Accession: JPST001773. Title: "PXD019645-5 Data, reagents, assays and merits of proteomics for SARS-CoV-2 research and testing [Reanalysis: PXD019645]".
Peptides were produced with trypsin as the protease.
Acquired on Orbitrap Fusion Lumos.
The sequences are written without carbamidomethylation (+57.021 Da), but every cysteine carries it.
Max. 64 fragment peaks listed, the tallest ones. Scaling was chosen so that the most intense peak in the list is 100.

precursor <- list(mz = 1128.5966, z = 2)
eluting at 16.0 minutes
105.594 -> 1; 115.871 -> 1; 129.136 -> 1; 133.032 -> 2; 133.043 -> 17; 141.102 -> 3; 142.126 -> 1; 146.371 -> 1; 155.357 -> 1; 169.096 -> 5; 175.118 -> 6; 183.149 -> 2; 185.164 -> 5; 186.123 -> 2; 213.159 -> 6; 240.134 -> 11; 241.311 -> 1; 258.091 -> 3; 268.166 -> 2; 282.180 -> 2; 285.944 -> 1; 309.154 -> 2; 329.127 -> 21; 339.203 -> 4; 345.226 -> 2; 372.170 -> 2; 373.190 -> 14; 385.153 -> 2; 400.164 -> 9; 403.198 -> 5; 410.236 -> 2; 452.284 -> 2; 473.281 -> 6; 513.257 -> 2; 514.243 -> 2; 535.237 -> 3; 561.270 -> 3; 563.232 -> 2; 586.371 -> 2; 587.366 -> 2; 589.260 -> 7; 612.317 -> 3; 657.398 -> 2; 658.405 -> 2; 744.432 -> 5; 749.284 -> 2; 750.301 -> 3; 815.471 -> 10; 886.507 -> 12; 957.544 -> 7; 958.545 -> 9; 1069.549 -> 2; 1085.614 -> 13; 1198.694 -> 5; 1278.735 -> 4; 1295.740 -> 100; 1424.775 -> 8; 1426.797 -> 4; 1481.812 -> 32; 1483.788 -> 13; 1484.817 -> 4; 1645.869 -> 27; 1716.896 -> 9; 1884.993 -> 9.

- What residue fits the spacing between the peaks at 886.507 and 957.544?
  Subtraction gives 71.037, which matches the residue mass of alanine (A) (71.037).

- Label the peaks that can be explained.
  m/z 175.118: y1
m/z 345.226: y3
m/z 473.281: y5
m/z 586.371: y6
m/z 657.398: y7
m/z 744.432: y8
m/z 815.471: y9
m/z 886.507: y10
m/z 957.544: y11
m/z 1085.614: y12
m/z 1198.694: y13
m/z 1295.740: y14
m/z 1424.775: y15
m/z 1481.812: y16
m/z 213.159: b2
m/z 373.190: b3
m/z 612.317: b6
m/z 185.164: a2
m/z 141.102: internal PA-CO
m/z 169.096: internal PA
m/z 240.134: internal PAA
m/z 258.091: internal CP
m/z 329.127: internal CPA
m/z 339.203: internal PLQ
m/z 400.164: internal CPAA
m/z 403.198: internal PAAY
m/z 410.236: internal PLQA
m/z 589.260: internal PAAYGE
m/z 133.043: immonium C(cam)
m/z 958.545: y11 13C

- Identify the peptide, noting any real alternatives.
    LVCPAAYGEPLQAAASALGAAVR 0.99

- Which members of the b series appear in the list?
  b2, b3 and b6.